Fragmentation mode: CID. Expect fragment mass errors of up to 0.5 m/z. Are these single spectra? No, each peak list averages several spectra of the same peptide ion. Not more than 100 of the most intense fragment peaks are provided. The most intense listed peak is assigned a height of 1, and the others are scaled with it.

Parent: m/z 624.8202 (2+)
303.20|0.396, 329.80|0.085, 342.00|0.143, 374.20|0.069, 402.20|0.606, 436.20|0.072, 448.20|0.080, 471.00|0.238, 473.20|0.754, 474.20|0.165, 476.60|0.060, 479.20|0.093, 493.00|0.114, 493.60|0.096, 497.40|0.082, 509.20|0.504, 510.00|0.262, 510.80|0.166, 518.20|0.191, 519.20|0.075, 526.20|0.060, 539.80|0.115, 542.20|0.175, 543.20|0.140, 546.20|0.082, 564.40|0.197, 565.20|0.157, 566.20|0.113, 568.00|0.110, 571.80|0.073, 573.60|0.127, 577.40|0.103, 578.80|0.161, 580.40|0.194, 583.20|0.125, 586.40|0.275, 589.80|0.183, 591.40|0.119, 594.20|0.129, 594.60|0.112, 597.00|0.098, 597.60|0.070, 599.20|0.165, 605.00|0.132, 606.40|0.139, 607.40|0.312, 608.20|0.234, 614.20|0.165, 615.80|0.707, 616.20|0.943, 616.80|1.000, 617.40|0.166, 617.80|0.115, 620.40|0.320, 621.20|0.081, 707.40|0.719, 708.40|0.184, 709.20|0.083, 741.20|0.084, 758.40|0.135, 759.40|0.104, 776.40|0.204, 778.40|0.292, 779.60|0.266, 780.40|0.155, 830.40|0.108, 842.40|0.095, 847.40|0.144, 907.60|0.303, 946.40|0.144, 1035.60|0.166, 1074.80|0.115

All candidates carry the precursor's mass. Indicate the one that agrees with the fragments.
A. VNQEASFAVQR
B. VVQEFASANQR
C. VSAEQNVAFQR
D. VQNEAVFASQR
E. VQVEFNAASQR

A, sequence VNQEASFAVQR.

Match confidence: 99%
Peaks accounted for:
ion	m/z
y2 +QR	303.20
y3 +V	402.20
y4 +A	473.20
y5 +F	620.40
y6 +S	707.40
y7 +A	778.40
y8 +E	907.60
y9 +Q	1035.60
b5	542.20
b7 +SF	776.40
b8 +A	847.40
b9 +V	946.40
b7-H2O	758.40
b8-NH3	830.40
prec-H2O²⁺	616.20
prec-NH3²⁺	616.80
y4 13C	474.20
y6 13C	708.40